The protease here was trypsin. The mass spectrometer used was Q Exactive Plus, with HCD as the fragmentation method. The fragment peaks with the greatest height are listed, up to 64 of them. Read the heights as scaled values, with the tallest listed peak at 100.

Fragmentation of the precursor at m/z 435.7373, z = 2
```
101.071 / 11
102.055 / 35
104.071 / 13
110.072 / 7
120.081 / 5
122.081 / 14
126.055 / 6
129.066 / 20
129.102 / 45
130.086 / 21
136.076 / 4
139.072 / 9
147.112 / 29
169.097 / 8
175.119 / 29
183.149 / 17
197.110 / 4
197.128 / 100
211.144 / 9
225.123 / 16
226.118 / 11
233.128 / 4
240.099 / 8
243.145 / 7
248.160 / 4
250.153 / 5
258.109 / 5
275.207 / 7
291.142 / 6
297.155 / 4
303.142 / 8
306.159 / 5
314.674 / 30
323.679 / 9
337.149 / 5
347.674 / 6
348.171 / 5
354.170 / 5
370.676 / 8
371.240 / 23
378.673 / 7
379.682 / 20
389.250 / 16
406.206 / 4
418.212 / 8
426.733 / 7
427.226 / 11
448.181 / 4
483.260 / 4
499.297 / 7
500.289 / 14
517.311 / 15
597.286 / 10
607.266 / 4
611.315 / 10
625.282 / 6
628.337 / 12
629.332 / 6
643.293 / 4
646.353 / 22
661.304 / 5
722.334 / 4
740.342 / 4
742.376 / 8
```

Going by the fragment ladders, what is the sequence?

Taking the precursor at m/z 435.7373 with its charge of 2+, we get a neutral mass of 869.460 Da.

y series, read from the C-terminus, beginning at water plus a proton (19.018):
y1 147.112: +128.094 = K
y2 275.207: +128.095 = K
y3 389.250: +114.043 = N
y4 517.311: +128.061 = Q
y5 646.353: +129.042 = E
From the last y ion to the whole peptide (MH+): 224.11 = a gap (residues unknown)

These singly charged ions give only part of the sequence: [224.11 Da]EQNKK.

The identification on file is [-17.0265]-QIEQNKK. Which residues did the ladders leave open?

[-17.0265]-QI weighs 224.116, for the gap of 224.11.
Calculated mass 869.461 Da; observed 869.460 Da.

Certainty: secure, 99%
Labelled peaks: Imm-Q at 101.071; Imm-E at 102.055; y_1-H2O+ at 129.102; y_1-NH3+ at 130.086; y_1+ at 147.112; a_2+ at 197.128; b_2+ at 225.123; int(EQ-H2O) at 240.099; int(NK) at 243.145; int(EQ) at 258.109; y_2+ at 275.207; y_5-H2O++ at 314.674; y_5++ at 323.679; y_3-H2O+ at 371.240; y_3+ at 389.250; precursor-H2O++ at 426.733; precursor-NH3++ at 427.226; y_4-H2O+ at 499.297; y_4+ at 517.311; y_5-H2O+ at 628.337; y_5+ at 646.353